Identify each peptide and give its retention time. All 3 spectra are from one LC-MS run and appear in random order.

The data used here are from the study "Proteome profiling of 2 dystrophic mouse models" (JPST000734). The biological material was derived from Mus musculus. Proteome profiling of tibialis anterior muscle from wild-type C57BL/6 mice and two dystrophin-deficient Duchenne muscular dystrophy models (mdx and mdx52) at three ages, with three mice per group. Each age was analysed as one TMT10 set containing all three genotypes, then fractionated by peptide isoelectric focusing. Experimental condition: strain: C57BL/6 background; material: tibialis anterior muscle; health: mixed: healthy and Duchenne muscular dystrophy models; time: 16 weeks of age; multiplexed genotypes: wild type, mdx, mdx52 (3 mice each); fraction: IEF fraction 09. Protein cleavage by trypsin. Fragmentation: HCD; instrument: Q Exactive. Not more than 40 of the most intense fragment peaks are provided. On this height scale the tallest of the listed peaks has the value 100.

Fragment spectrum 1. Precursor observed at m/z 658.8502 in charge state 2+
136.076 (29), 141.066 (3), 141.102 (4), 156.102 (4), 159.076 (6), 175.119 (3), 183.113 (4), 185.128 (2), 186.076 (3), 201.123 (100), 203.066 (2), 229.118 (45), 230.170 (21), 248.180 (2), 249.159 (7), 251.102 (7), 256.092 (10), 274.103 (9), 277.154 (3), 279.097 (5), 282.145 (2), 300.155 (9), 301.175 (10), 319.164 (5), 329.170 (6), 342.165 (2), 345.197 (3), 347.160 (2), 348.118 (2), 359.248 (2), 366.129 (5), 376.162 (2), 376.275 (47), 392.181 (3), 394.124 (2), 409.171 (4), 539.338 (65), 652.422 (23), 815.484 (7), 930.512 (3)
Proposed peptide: DIASDYLYK[TMT6plex]
Conf.: 0.99
Fragment annotation:
imm Y: 136.08
internal AS-H2O: 141.07
internal AS: 159.08
internal IA: 185.13
a_2: 201.12
internal SD: 203.07
b_2: 229.12
whole tag: 230.17
internal YL-CO: 249.16
internal DY-CO: 251.10
internal ASD-H2O: 256.09
internal ASD: 274.10
internal YL: 277.15
internal DY: 279.10
b_3-H2O: 282.15
b_3: 300.16
internal SDY-H2O: 348.12
y_1-NH3: 359.25
internal SDY: 366.13
y_1: 376.28
internal DYL: 392.18
y_2: 539.34
y_3: 652.42
y_4: 815.48
y_5: 930.51
RT (min): 48.6

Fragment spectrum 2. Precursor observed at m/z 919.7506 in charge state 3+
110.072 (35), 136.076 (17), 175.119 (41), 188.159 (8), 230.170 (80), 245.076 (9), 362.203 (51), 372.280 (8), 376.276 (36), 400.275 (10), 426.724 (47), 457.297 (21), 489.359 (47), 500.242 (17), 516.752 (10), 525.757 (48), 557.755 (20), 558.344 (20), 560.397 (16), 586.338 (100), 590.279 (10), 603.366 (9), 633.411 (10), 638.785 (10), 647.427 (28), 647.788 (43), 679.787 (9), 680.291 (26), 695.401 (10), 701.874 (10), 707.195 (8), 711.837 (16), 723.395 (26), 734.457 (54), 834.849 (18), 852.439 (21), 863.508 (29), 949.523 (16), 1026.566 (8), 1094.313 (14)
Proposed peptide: [TMT6plex]-GLGEHEM[Oxidation]DEDEEDYESSAK[TMT6plex]L
Conf.: 0.99
Fragment annotation:
imm H: 110.07
imm Y: 136.08
whole tag: 230.17
internal DE: 245.08
b_5 2+: 362.20
a_2: 372.28
b_2: 400.28
b_6 2+: 426.72
b_3: 457.30
y_2: 489.36
b_7 2+: 500.24
b_8 2+: 557.76
a_4: 558.34
y_3: 560.40
b_4: 586.34
internal SSAK[TMT6plex]: 603.37
y_4: 647.43
b_10 2+: 679.79
a_5: 695.40
b_5: 723.40
y_5: 734.46
b_6: 852.44
y_6: 863.51
y_7: 1026.57
RT (min): 38.8

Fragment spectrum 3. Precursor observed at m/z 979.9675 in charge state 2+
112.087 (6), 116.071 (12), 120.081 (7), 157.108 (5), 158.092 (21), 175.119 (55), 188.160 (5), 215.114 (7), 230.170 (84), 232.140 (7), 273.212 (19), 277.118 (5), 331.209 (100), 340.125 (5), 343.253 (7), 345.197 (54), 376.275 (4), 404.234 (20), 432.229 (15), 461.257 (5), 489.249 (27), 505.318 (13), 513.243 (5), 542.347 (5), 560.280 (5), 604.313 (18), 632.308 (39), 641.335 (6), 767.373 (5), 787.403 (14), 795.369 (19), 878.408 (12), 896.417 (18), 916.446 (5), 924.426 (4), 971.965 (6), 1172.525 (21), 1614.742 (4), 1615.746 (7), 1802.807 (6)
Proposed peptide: [TMT6plex]-DSGE[Methyl]YTFEVQNDVGR
Conf.: 0.90
Fragment annotation:
imm R-NH3: 112.09
imm F: 120.08
y_1-H2O: 157.11
y_1-NH3: 158.09
y_1: 175.12
y_2-NH3: 215.11
whole tag: 230.17
y_2: 232.14
internal FE: 277.12
y_3: 331.21
b_1: 345.20
a_2: 404.23
b_2: 432.23
a_3: 461.26
b_3: 489.25
y_5: 560.28
a_4: 604.31
b_4: 632.31
a_5: 767.37
y_7: 787.40
b_5: 795.37
b_6-H2O: 878.41
b_6: 896.42
y_8: 916.45
b_8: 1172.53
y_14: 1614.74
y_14 isotope: 1615.75
RT (min): 44.8